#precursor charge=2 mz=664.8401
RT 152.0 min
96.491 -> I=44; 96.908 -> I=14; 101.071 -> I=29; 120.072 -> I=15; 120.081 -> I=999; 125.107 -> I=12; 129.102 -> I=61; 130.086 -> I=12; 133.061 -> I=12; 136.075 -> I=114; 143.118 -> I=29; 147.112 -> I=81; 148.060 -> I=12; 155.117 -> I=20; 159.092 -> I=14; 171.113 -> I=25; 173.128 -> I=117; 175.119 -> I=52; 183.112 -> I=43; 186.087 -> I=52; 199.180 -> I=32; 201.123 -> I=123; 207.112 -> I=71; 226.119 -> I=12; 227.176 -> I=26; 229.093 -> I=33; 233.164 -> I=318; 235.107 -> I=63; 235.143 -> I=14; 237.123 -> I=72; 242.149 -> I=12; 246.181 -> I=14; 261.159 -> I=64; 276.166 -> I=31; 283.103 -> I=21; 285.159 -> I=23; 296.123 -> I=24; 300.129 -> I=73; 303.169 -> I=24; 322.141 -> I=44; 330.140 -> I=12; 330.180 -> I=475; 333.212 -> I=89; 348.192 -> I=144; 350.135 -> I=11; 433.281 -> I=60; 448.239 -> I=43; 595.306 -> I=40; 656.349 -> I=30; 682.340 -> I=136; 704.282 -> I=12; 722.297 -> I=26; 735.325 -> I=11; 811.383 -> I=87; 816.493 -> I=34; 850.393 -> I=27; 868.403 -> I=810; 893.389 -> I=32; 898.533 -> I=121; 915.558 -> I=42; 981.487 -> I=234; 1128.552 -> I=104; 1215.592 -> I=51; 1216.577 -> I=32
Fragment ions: 147.11 is y1 +K, 246.18 is y2 +V, 333.21 is y3 +S, 448.24 is y4 +D, 595.31 is y5 +F, 682.34 is y6 +S, 811.38 is y7 +E, 868.40 is y8 +G, 981.49 is y9 +I, 1128.55 is y10 +F, 1215.59 is y11 +S, 201.12 is b2 +LS, 348.19 is b3 +F, 129.10 is y1-H2O, 130.09 is y1-NH3, 850.39 is y8-H2O, 183.11 is b2-H2O, 330.18 is b3-H2O, 173.13 is a2, 143.12 is internal IG-CO, 171.11 is internal IG, 207.11 is internal SF-CO, 233.16 is internal FI-CO, 235.11 is internal SF, 261.16 is internal FI, 350.14 is internal SFD, 120.08 is immonium F
Sequence: LSFIGESFDSVK
Confidence: firm, 99%
Theoretical neutral mass: 1327.6660 Da
Backbone bonds with an ion: 11 of 11
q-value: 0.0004

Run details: The analysed material came from Phormidium sp. OSCR. The sample: material: cell pellet; treatment: 13C-bicarbonate (2% 13C); setting: stirred photobioreactor, 16:8 h light:dark. The proteins had been digested by trypsin. Spectra were recorded on Q Exactive using HCD fragmentation.